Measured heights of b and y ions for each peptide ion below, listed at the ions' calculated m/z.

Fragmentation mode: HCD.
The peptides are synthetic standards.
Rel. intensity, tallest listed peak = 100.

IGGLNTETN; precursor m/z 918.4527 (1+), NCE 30
133.061|16 (y1),
171.113|16 (b2),
228.134|100 (b3),
234.108|55 (y2),
341.218|26 (b4),
363.151|14 (y3),
455.261|54 (b5),
464.199|16 (y4),
556.309|34 (b6),
578.242|16 (y5),
685.352|21 (b7),
786.399|13 (b8),
805.369|7 (y8)

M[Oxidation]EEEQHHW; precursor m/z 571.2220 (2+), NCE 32
205.097|18 (y1),
277.085|40 (b2),
342.156|99 (y2),
406.128|34 (b3),
433.183|19 (y6^2),
469.177|14 (b7^2),
479.215|41 (y3),
535.170|8 (b4),
607.274|28 (y4),
663.229|17 (b5),
736.316|62 (y5),
800.288|28 (b6),
865.359|100 (y6),
994.401|33 (y7)

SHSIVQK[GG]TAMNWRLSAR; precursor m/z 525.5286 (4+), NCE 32
175.119|6 (y1),
225.098|23 (b2),
312.130|10 (b3),
333.188|2 (y3),
394.730|1 (y6^2),
425.214|14 (b4),
446.272|4 (y4),
447.743|2 (b7^2),
451.751|4 (y7^2),
483.258|5 (y11^3),
498.267|2 (b8^2),
517.272|21 (y8^2),
524.283|18 (b5),
552.790|55 (y9^2),
558.967|2 (y13^3),
599.306|1 (b10^2),
603.314|100 (y10^2),
652.341|10 (b6),
671.358|2 (y16^3),
724.383|23 (y11^2),
788.412|8 (y12^2),
827.418|2 (b13^2),
837.946|4 (y13^2)

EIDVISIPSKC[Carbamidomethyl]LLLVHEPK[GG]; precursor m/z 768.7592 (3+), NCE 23
243.134|14 (b2),
261.156|5 (y1),
358.161|16 (b3),
358.208|26 (y2),
418.735|3 (y6^2),
457.229|26 (b4),
475.277|6 (y7^2),
487.251|4 (y3),
531.819|1 (y8^2),
570.313|13 (b5),
611.834|2 (y9^2),
621.824|6 (b11^2),
624.310|15 (y4),
657.345|5 (b6),
675.882|2 (y10^2),
678.366|11 (b12^2),
719.398|2 (y11^2),
723.378|29 (y5),
734.908|12 (b13^2),
767.924|85 (y12^2),
770.429|4 (b7),
791.450|7 (b14^2),
824.466|18 (y13^2),
836.462|31 (y6),
840.984|3 (b15^2),
867.482|2 (b8),
867.982|100 (y14^2),
909.513|8 (b16^2),
924.524|88 (y15^2),
949.547|19 (y7),
974.058|36 (y16^2),
1022.561|9 (b18^2),
1031.572|74 (y17^2),
1062.631|2 (y8),
1088.114|1 (y18^2),
1222.661|2 (y9),
1242.640|4 (b11),
1355.724|4 (b12),
1468.808|2 (b13),
1534.841|1 (y12)

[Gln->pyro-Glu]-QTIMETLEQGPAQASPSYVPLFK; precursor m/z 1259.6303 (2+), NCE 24
294.181|6 (y2),
457.212|6 (b4),
504.318|100 (y4),
586.254|6 (b5),
603.386|15 (y5),
687.302|15 (b6),
800.386|11 (b7),
859.941|4 (y16^2),
929.428|17 (b8),
950.535|28 (y8),
967.007|6 (y18^2),
1031.528|3 (y19^2),
1037.567|27 (y9),
1057.487|5 (b9),
1108.604|17 (y10),
1114.509|31 (b10),
1236.662|7 (y11),
1404.752|27 (y13),
1410.657|6 (b13),
1461.774|35 (y14),
1481.694|20 (b14),
1568.726|5 (b15),
1589.832|9 (y15),
1718.875|7 (y16)

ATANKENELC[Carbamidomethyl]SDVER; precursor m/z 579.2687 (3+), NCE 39
173.092|29 (b2),
175.119|56 (y1),
304.162|14 (y2),
358.172|4 (b4),
383.163|3 (y6^2),
403.230|73 (y3),
486.267|1 (b5),
518.257|23 (y4),
605.289|68 (y5),
689.817|4 (y11^2),
729.353|8 (b7),
765.320|100 (y6),
782.357|2 (y13^2),
858.395|16 (b8),
878.404|26 (y7),
1007.446|8 (y8),
1121.489|19 (y9),
1250.532|14 (y10)

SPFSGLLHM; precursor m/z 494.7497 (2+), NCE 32
150.058|3 (y1),
185.092|54 (b2),
287.117|86 (y2),
332.160|19 (b3),
400.201|18 (y3),
402.707|4 (y7^2),
419.193|6 (b4),
420.224|5 (b8^2),
451.234|71 (y8^2),
476.214|2 (b5),
513.285|4 (y4),
570.307|36 (y5),
589.298|7 (b6),
657.339|100 (y6),
702.382|6 (b7),
804.407|85 (y7),
839.441|2 (b8),
901.460|5 (y8)

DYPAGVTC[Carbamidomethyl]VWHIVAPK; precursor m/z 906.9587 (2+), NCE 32
147.113|14 (y1),
244.166|100 (y2),
279.098|23 (b2),
315.203|52 (y3),
376.150|18 (b3),
414.271|22 (y4),
447.187|3 (b4),
504.209|16 (b5),
527.355|17 (y5),
555.300|1 (y9^2),
603.277|10 (b6),
605.824|9 (y10^2),
655.358|1 (y11^2),
664.414|23 (y6),
683.869|17 (y12^2),
704.325|3 (b7),
719.387|9 (y13^2),
767.914|84 (y14^2),
849.445|5 (y15^2),
850.493|28 (y7),
949.562|11 (y8),
963.424|3 (b9),
1109.592|20 (y9),
1149.503|2 (b10),
1210.640|50 (y10),
1286.562|5 (b11),
1309.708|8 (y11),
1366.730|21 (y12),
1399.646|4 (b12),
1437.767|9 (y13),
1498.715|5 (b13),
1534.820|9 (y14),
1569.752|4 (b14)

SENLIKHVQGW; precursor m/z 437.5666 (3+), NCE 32
205.097|100 (y1),
217.082|81 (b2),
262.119|55 (y2),
331.125|38 (b3),
390.177|13 (y3),
434.245|7 (y7^2),
444.209|22 (b4),
461.261|5 (b8^2),
490.787|8 (y8^2),
525.291|12 (b9^2),
547.809|10 (y9^2),
557.293|10 (b5),
626.305|21 (y5),
754.399|32 (y6),
822.447|6 (b7),
867.484|25 (y7),
921.515|7 (b8)

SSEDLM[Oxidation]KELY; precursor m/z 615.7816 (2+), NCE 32
175.071|43 (b2),
182.081|100 (y1),
295.165|24 (y2),
304.114|4 (b3),
404.181|4 (b7^2),
406.715|2 (y6^2),
419.141|21 (b4),
468.703|9 (b8^2),
532.225|11 (b5),
552.303|26 (y4),
679.260|16 (b6),
699.338|18 (y5),
807.355|12 (b7),
812.422|9 (y6),
927.449|14 (y7),
936.398|74 (b8),
1049.482|17 (b9),
1056.492|6 (y8)

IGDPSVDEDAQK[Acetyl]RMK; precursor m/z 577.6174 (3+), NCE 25
147.113|1 (y1),
171.113|10 (b2),
286.140|20 (b3),
402.231|2 (y6^2),
524.266|2 (y8^2),
581.780|5 (y9^2),
631.314|4 (y10^2),
674.830|10 (y11^2),
723.356|100 (y12^2),
780.870|31 (y13^2),
803.456|2 (y6),
809.380|78 (y14^2),
1162.552|2 (y9)